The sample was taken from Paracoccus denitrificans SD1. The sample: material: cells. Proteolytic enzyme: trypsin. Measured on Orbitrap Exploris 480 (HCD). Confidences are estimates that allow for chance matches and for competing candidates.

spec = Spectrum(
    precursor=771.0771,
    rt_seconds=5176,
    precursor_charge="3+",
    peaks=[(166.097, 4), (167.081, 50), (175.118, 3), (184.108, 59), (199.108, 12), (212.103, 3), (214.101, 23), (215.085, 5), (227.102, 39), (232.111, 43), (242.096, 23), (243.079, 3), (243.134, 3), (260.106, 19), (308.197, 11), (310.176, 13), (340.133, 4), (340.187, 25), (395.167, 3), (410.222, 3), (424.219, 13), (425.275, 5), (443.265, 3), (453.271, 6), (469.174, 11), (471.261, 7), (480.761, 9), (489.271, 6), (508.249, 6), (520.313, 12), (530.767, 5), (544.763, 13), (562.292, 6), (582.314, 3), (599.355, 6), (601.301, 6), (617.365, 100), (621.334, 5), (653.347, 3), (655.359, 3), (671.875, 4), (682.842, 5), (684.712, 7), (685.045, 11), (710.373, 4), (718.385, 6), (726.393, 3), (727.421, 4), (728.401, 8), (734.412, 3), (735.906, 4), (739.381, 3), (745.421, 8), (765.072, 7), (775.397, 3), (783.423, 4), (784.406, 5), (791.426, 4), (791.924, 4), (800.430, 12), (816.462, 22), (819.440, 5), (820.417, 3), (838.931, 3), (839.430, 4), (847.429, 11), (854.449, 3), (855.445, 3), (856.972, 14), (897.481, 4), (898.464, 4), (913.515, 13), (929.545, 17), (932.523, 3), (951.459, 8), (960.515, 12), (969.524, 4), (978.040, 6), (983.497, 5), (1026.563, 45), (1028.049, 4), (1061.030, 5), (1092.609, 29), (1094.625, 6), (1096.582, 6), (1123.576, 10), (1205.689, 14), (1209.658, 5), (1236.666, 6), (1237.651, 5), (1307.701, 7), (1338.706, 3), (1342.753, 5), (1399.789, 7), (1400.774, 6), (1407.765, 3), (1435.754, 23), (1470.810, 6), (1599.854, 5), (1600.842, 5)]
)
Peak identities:
y2	310.176
y4	520.313
y5	617.365
y6	745.421
y7	816.462
y8	929.545
y9	1092.609
y10	1205.689
y11	1342.753
y11^2	671.875
y13	1470.810
y13^2	735.906
y14	1599.854
y14^2	800.430
y15^2	856.972
y16^2	913.515
y17^2	978.040
y18^2	1026.563
y18^3	684.712
b2	260.106
y6-NH3	728.401
y14-H2O^2	791.426
y14-NH3^2	791.924
y17-NH3^2	969.524
b2-H2O	242.096
b2-NH3	243.079
b3-NH3	340.133
b4-NH3	469.174
b9-H2O	951.459
b10-H2O^2	544.763
b11-H2O^2	601.301
b12-H2O^2	682.842
b13-H2O^2	739.381
b15-H2O^2	838.931
a2	232.111
prec-H2O^3	765.072
int(PE-CO)	199.108
int(PE)	227.102
int(EL)	243.134
int(PPL)	308.197
int(PEL)	340.187
int(EAGH)	395.167
int(PELI)	453.271
int(PPLY)	471.261
int(PELIE)	582.314
int(PELIEA)	653.347
y18^3 iso1	685.045
b15-H2O^2 iso1	839.430
Peptide candidates:
1. QMPELIEAGHLYIAQPPLYK	secure, 99%
Chemical formula: C108H167N25O29S; Monoisotopic mass: 2310.2082 Da; Precursor error: +0.5 ppm; Matched intensity: 61%; From protein: DNA gyrase subunit B (gyrB, A1AZ36); Location: 532-551; Organism: Paracoccus denitrificans; Measured neutral mass: 2310.209 Da; Order not shown by the fragments: Q1-M2, A8-G9, P17-L18, Y19-K20